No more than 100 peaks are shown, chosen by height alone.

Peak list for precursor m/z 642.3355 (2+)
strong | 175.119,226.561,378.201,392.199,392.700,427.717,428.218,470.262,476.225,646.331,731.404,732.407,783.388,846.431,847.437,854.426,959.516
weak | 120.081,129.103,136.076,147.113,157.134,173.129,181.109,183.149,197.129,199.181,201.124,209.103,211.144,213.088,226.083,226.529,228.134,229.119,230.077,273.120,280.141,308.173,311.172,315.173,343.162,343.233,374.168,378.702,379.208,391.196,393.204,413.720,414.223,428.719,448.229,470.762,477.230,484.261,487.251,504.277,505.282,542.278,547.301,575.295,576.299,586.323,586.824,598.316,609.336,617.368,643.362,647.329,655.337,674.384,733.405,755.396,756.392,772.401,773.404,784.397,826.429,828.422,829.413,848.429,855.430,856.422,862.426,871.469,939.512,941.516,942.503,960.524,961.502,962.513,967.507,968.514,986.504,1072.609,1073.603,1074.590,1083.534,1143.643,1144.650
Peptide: LSPDVYSYLAR
ID confidence: firm, 99%
Alternatives: none
Mass error: +0.5 ppm
Intensity explained: 6%
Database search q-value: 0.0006
Residues the ladder does not order: L1-S2, S7-A10
Peak annotations: 136.076 -> immonium Y; 173.129 -> a2; 175.119 -> y1; 201.124 -> b2; 542.278 -> y9^2; 609.336 -> y5; 772.401 -> y6; 773.404 -> y6 13C; 871.469 -> y7; 986.504 -> y8
Likely also present: IPIVNEFEPVK/2 at m/z 642.86, with 147.113 -> y1; 211.144 -> b2; 343.233 -> y3; 862.426 -> y7; 961.502 -> y8; 1074.590 -> y9

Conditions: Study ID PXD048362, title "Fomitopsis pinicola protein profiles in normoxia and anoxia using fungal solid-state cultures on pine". This sample is of Fomitopsis pinicola origin. Peptides were generated by digestion with trypsin. The measurements were made on Orbitrap Exploris 480.